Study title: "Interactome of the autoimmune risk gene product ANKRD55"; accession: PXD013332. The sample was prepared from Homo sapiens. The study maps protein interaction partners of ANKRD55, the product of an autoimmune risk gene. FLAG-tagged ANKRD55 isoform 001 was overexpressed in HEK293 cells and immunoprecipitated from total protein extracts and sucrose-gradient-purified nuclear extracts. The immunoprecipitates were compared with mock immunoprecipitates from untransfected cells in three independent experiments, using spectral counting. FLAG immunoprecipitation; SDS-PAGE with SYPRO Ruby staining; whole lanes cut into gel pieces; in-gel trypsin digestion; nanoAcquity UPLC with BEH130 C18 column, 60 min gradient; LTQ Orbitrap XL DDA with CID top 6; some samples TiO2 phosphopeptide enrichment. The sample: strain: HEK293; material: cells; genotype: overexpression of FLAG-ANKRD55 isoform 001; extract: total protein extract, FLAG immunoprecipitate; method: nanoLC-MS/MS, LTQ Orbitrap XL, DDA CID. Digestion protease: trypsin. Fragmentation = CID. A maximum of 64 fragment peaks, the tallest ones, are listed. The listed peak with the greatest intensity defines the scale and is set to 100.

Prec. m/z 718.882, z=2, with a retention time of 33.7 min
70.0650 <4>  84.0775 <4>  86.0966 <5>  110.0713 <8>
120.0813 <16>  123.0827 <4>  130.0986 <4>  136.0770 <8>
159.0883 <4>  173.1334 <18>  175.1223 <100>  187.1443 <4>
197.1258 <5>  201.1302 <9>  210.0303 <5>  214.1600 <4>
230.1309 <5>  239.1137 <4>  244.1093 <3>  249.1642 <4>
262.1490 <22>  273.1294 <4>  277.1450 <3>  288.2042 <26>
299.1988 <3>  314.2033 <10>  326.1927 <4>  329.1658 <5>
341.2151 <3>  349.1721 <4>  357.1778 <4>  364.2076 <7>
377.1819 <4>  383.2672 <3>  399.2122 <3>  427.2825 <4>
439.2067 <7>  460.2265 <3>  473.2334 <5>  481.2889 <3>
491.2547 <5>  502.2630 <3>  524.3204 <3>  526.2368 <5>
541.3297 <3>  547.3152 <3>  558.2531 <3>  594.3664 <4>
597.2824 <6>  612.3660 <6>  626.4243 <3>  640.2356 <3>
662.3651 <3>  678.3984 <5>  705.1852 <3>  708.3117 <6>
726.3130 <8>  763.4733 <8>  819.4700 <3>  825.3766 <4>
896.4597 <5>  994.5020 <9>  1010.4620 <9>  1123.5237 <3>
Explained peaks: 86.10 L/I immonium, 175.12 y1, 288.20 y2, 314.20 b3, 526.24 y4, 541.33 b5, 594.37 b6-H2O, 612.37 b6, 708.31 y6-H2O, 726.31 y6, 825.38 y7, 1010.46 y9, 1123.52 y10
Shortlist:
- SLLINAVEASC(+47.98)IR (prob. 0.90)
PTMs: trioxidation on C11; Molecular formula: C59H105N17O22S; Calculated monoisotopic mass: 1435.7341 Da; Intensity explained: 41%; Backbone bonds with an ion: 8 of 12; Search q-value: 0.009; Precursor neutral mass: 1435.749 Da; Residues whose order the peaks leave open: S1-L3, E8-A9, S10-C11